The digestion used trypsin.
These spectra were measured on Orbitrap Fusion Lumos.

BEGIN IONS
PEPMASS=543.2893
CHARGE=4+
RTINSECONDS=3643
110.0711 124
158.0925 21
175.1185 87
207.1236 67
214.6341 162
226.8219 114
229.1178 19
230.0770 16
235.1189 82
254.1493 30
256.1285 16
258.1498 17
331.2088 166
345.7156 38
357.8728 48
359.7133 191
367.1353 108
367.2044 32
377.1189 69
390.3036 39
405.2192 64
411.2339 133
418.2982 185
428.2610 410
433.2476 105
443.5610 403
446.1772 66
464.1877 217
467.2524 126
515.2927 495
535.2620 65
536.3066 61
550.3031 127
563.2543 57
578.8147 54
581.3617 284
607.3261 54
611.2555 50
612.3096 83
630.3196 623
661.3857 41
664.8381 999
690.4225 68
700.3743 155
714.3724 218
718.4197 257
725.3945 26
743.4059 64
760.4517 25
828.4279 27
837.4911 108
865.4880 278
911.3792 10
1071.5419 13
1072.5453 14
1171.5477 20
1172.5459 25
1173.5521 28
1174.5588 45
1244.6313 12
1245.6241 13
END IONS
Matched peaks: y1 +R = 175.12, y3 +GV = 331.21, y4 +P = 428.26, y4 2+ = 214.63, y5 +S = 515.29, y5 2+ = 258.15, y6 +D = 630.32, y7 +I = 743.41, y11 = 1071.54, b1 +(tmtpro)-L = 418.30, b2 +Y = 581.36, b3 +H = 718.42, b3 2+ = 359.71, b4 +F = 865.49, b4 2+ = 433.25, b6 2+ +PH = 550.30, b6 3+ = 367.20, b7 2+ +G = 578.81, b8 2+ +G = 607.33, b8 3+ = 405.22, b9 2+ +D = 664.84, b9 3+ = 443.56, b10 2+ +V = 714.37, b12 2+ +ID = 828.43, y1-NH3 = 158.09, y4-NH3 = 411.23, y6-H2O = 612.31, y7-H2O = 725.39, a1 = 390.30, a3 = 690.42, a4 = 837.49, internal PH-CO = 207.12, internal ID = 229.12, internal GGD = 230.08, internal PH = 235.12, internal PGV = 254.15, internal HGGD = 367.14, internal PHGGD = 464.19, internal PHGGDV = 563.25, H immonium = 110.07, y11 iso1 = 1072.55
Proposed peptide: (tmtpro)-LYHFPHGGDVIDSPGVR
Match confidence: 99%
Theoretical neutral mass: 2169.1292 Da
Precursor error: -0.5 ppm
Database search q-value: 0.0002
Precursor neutral mass: 2169.128 Da
Stretches of unproven order: P5-H6, G15-V16